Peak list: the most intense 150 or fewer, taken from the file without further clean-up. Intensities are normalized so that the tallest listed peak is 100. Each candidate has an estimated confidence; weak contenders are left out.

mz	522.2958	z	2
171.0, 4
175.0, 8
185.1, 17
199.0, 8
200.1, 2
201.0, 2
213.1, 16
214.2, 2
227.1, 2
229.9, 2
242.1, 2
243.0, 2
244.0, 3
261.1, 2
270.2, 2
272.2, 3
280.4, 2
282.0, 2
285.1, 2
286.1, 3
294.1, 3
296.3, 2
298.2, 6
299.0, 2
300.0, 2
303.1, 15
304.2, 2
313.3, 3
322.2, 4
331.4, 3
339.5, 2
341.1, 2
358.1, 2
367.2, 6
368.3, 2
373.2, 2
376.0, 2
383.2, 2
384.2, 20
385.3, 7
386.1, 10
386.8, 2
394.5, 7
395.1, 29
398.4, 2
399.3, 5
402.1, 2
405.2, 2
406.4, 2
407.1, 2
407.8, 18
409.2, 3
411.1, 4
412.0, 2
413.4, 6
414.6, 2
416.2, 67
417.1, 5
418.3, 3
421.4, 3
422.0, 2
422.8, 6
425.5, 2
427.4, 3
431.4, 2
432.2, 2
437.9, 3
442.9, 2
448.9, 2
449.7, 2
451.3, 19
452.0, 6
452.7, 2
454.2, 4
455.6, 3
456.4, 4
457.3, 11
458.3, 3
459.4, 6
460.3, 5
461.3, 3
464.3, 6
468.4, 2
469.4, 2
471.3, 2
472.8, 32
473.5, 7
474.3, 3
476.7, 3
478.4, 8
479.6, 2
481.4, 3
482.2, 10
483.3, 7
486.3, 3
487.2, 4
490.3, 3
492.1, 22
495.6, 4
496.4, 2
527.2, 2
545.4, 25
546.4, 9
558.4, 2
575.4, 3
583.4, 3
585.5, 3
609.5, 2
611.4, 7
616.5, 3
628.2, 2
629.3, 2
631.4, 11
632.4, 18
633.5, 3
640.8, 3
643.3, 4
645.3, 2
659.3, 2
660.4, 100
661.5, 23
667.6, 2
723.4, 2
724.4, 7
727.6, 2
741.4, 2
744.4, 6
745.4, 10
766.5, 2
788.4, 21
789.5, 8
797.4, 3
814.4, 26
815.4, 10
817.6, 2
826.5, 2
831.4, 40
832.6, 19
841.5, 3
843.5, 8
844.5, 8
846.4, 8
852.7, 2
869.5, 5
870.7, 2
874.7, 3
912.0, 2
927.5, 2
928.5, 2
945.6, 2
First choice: VLK[Carbamyl]DELQR
ID confidence: 0.90
Formula: C44H78N14O15; Calculated monoisotopic mass: 1042.5771 Da; Error: -0.1 ppm; Intensity explained: 46%; Measured neutral mass: 1042.577 Da; Residues the ladder does not order: none
Identified fragments: 660.4 y5, 416.2 y3, 831.4 y6, 472.8 y7++, 814.4 y6-NH3, 545.4 y4, 661.5 y5 13C, 384.2 b3, 832.6 y6 13C, 185.1 a2, 213.1 b2, 303.1 y2, 815.4 y6-NH3 13C, 482.2 b4-NH3, 546.4 y4 13C, 175.0 y1, 385.3 b3 13C, 367.2 b3-NH3, 417.1 y3 13C, 869.5 b7, 870.7 b7 13C, 723.4 b6-H2O, 368.3 b3-NH3 13C

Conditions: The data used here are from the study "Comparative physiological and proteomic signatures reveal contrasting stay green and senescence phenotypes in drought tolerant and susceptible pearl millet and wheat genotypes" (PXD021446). The study covers Triticum aestivum and [Pennisetum] glaucum subsp. monodii. Recorded for this sample: extract: total protein, SDS-PAGE pre-fractionated, in-gel tryptic digest. Digestion of the proteins employed trypsin. Recorded with CID fragmentation (instrument: LTQ Orbitrap Elite). The fragment scans are low resolution (about ±0.5 m/z).